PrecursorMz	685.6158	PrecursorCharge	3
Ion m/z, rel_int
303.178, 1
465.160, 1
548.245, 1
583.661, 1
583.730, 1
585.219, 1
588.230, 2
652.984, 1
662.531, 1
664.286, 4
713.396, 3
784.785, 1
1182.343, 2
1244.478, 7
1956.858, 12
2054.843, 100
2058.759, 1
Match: RRDEDM[+15.9949]LY[+79.9663]S[+79.9663]PELAQR [very likely]
Formula: C78H129N25O34P2S; Monoisotopic mass: 2053.8330 Da; Explained intensity: 84%; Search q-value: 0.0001; Source protein: WW domain-binding protein 11 (WBP11, Q9Y2W2); Protein positions: 229-243; Taxon: Homo sapiens; Neutral mass: 2053.826 Da; Order not fixed by the main ion series: R1-Y8, P10-E11, L12-A13, Q14-R15
What each peak is: y2 at 303.178 | y6 at 713.396 | b8++ at 588.230 | b11++ at 784.785 | b9-H3PO4 at 1244.478 | precursor-CH4SO+++ at 664.286 | precursor at 2054.843

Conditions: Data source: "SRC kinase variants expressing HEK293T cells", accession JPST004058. Sample origin: Homo sapiens. HEK293T cells expressing GFP-fused SRC kinase domain variants were compared with GFP-only control cells. Phosphopeptides were enriched and analysed by phosphoproteomics to study the effects of the variants. Enzyme: trypsin.